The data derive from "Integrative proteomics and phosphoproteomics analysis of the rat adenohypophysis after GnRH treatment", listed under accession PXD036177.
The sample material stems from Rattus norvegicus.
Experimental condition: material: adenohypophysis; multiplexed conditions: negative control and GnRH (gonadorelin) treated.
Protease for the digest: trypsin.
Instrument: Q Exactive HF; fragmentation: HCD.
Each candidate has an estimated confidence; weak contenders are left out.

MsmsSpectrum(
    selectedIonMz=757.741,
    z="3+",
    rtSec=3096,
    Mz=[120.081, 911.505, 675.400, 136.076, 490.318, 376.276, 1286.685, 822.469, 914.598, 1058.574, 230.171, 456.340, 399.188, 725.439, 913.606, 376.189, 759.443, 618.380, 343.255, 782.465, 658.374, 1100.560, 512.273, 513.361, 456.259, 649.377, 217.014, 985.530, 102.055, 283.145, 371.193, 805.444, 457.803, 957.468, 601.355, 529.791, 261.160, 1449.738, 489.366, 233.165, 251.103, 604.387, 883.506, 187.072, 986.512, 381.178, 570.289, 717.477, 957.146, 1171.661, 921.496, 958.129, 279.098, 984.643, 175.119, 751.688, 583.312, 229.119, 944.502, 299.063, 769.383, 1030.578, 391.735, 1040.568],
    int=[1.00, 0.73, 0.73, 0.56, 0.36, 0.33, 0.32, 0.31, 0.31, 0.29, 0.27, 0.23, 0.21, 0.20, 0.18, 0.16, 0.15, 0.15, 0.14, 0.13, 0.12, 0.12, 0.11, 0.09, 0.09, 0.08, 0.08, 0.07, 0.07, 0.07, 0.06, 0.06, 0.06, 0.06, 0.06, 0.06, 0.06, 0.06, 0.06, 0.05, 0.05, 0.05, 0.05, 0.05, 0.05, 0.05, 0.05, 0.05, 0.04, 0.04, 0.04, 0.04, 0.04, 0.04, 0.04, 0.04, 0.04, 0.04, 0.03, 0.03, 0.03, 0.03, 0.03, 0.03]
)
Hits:
1. (+229.16)-LIGPDGEFLDYFGQNK(+229.16) - very strong
Bond coverage: 14 of 15
Species: Rattus norvegicus
Order taken from the database: P4-D5
Annotated peaks:
376.276	y1
490.318	y2
618.380	y3
675.400	y4
822.469	y5
985.530	y6
1100.560	y7
343.255	b1
456.340	b2
513.361	b3
725.439	b5
782.465	b6
911.505	b7
1058.574	b8
1171.661	b9
1286.685	b10
1449.738	b11
601.355	y3-17
658.374	y4-17
805.444	y5-17
1040.568	b8-18
883.506	a7
1030.578	a8
187.072	int. GE
229.119	int. LD
233.165	int. FL-28
251.103	int. DY-28
261.160	int. FL
279.098	int. DY
376.189	int. FLD
102.055	Imm-E
120.081	Imm-F
136.076	Imm-Y
230.171	whole tag